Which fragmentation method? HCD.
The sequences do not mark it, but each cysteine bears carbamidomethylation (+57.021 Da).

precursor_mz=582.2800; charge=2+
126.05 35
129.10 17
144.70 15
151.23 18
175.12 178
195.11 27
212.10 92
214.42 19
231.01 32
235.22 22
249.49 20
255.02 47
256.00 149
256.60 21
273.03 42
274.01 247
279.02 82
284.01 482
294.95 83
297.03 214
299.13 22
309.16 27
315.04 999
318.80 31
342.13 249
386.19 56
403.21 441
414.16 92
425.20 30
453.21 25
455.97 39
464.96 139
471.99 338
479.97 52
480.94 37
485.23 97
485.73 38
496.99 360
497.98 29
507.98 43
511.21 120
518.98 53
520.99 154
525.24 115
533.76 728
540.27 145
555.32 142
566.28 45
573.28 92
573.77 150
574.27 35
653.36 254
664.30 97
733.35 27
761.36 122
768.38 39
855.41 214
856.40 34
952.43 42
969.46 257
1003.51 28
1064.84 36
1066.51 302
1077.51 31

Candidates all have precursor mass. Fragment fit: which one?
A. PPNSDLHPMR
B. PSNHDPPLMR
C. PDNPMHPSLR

A

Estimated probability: 0.90
Fragment assignments: 175.12 (y1), 195.11 (b2), 212.10 (internal PN), 299.13 (internal PNS), 309.16 (b3), 386.19 (y3-NH3), 403.21 (y3), 414.16 (internal PNSD), 453.21 (internal SDLH), 485.23 (y8 2+), 511.21 (b5), 525.24 (y9-NH3 2+), 533.76 (y9 2+), 540.27 (y4), 573.28 (precursor-H2O 2+), 573.77 (precursor-NH3 2+), 653.36 (y5), 664.30 (internal PNSDLH), 761.36 (b7), 768.38 (y6), 855.41 (y7), 952.43 (y8-NH3), 969.46 (y8), 1066.51 (y9)